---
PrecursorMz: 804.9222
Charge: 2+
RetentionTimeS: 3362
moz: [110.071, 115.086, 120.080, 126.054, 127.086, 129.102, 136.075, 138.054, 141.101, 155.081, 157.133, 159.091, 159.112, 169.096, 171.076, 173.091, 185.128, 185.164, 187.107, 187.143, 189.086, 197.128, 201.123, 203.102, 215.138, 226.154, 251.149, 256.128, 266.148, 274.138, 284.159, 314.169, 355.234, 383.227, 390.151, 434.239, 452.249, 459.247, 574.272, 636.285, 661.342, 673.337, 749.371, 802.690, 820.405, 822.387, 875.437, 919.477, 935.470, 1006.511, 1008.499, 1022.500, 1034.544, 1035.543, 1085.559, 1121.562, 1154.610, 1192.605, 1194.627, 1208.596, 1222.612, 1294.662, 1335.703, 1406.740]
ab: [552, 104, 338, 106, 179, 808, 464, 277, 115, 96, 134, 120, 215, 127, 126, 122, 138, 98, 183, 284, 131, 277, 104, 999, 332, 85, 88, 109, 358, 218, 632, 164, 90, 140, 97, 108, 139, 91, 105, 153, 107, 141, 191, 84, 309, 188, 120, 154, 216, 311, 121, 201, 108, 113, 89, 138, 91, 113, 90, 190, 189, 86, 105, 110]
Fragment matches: y2 +PS 203.102, y3 +A 274.138, y6 +HHL 661.342, y8 +VD 875.437, y9 +F 1022.500, y10 +V 1121.562, y11 +S 1208.596, b2 +LT 215.138, b10 1085.559, b11 +H 1222.612, b12 +L 1335.703, b13 +A 1406.740, y3-18 256.128, b2-18 197.128, b3-18 284.159, b4-18 383.227, a2 187.143, a11 1194.627, internal-AP-28 141.101, internal-LA-28 157.133, internal-SV-28 159.112, internal-AP 169.096, internal-TS-18 171.076, internal-LA 185.128, internal-SV 187.107, internal-TS 189.086, internal-HL 251.149, internal-DHH 390.151, internal-HHLA 459.247, imm. H 110.071, imm. F 120.080
Best hit: LTSVSVFVDHHLAPS
Certainty: secure, 99%
Modified residues: none
Theoretical neutral mass: 1607.8308 Da
Matched intensity: 53%
Bonds covered: 10 of 14
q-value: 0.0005

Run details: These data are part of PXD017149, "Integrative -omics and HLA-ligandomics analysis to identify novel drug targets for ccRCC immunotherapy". Species of origin: Homo sapiens. Experimental condition: material: tumor tissue; clinical group: clear cell renal cell carcinoma; extract: HLA class II peptides (Tü39 and L243 immunoprecipitation). The peptides under study were measured in the absence of a protease digestion step. How were the spectra acquired? On LTQ Orbitrap, using HCD.